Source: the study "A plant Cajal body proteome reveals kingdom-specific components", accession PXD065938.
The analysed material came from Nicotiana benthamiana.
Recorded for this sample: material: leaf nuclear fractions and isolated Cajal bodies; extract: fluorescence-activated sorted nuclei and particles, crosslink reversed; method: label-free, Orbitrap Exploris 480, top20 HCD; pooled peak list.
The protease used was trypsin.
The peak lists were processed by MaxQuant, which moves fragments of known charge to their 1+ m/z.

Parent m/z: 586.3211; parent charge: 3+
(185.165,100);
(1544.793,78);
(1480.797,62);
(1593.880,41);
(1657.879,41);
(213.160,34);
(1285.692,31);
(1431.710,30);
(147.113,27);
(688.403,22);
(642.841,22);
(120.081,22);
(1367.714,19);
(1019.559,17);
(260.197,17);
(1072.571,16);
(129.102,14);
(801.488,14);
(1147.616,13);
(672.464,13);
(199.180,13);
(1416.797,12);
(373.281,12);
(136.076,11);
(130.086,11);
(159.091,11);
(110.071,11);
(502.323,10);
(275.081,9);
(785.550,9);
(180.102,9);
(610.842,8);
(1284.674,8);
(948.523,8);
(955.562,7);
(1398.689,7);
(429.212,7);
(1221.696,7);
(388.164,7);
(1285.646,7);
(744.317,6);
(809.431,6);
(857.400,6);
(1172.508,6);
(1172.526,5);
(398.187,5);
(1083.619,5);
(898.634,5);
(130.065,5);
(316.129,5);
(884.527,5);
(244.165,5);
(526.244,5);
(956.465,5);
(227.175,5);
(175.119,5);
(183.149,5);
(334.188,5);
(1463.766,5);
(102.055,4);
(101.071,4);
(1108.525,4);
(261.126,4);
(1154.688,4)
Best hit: VLLM[Oxidation]HQAM[Oxidation]IWELIK
Certainty: 0.99
Modifications: oxidation on M4 and oxidation on M8
Molecular formula: C81H133N19O20S2
Monoisotopic mass: 1755.9416 Da
Mass error: -0.1 ppm
Bond coverage: 13 of 13
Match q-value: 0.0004
Neutral mass: 1755.941 Da
Residues whose order the peaks leave open: none
Matched peaks: {"y1": 147.113, "y2": 260.197, "y3": 373.281, "y4": 502.323, "y5": 688.403, "y6": 801.488, "y7": 948.523, "y8": 1019.559, "y9": 1147.616, "y10": 1284.674, "y10++": 642.841, "y11": 1431.710, "y12": 1544.793, "y13": 1657.879, "b2": 213.160, "b7": 809.431, "b8": 956.465, "y1-H2O": 129.102, "y1-NH3": 130.086, "y7-CH4SO": 884.527, "y8-CH4SO": 955.562, "y9-CH4SO": 1083.619, "y10-CH4SO++": 610.842, "y11-CH4SO": 1367.714, "y12-CH4SO": 1480.797, "y13-CH4SO": 1593.880, "a2": 185.165, "int(LL-CO)": 199.180, "int(LL)": 227.175, "int(LM[Oxidation])": 261.126, "int(WE)": 316.129, "int(LM[Oxidation]H)": 398.187, "int(IWE)": 429.212, "int(LM[Oxidation]HQ)": 526.244, "imm Q": 101.071, "imm E": 102.055, "imm H": 110.071, "imm W": 159.091}